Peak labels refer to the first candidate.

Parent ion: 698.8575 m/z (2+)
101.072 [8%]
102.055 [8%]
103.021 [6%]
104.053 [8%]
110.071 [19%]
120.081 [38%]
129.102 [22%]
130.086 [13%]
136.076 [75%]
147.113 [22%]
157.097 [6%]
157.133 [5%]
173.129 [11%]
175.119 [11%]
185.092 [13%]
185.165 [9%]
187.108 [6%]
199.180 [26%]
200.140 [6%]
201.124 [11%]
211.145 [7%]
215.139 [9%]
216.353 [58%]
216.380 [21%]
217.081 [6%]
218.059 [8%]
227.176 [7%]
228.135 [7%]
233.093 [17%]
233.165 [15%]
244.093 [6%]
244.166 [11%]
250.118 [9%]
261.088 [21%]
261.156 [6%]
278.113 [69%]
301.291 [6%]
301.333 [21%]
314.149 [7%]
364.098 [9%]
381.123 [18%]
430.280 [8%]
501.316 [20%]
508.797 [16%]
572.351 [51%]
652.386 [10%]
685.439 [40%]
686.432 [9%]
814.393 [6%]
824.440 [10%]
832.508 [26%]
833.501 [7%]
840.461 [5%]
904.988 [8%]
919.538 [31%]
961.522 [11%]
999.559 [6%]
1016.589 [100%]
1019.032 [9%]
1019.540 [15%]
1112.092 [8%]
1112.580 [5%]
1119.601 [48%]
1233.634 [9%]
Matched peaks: 120.081 is immonium F, 136.076 is immonium Y, 157.097 is internal PS-CO, 175.119 is y1+, 185.092 is internal PS, 218.059 is internal NC, 250.118 is a2+, 261.088 is b2-NH3+, 278.113 is b2+, 364.098 is b3-NH3+, 381.123 is b3+, 430.280 is y4+, 501.316 is y5+, 508.797 is y10++, 572.351 is y6+, 685.439 is y7+, 832.508 is y8+, 919.538 is y9+, 999.559 is y10-NH3+, 1016.589 is y10+, 1119.601 is y11+, 1233.634 is y12+
Plausible peptides:
#1 YNCPSFLAAALAR - 99%
PTMs: none | Calculated mass: 1395.6969 Da | Mass error: +2.5 ppm | Matched intensity: 57% | Precursor neutral mass: 1395.700 Da

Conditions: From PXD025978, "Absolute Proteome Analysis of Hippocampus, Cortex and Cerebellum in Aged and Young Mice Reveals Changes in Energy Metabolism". The sample under study is from Mus musculus. Experimental condition: strain: C57BL/10J; extract: SDS lysate, MED FASP LysC and trypsin digest. The peptides come from proteins digested with trypsin. Instrument = Q Exactive HF; fragmentation = HCD.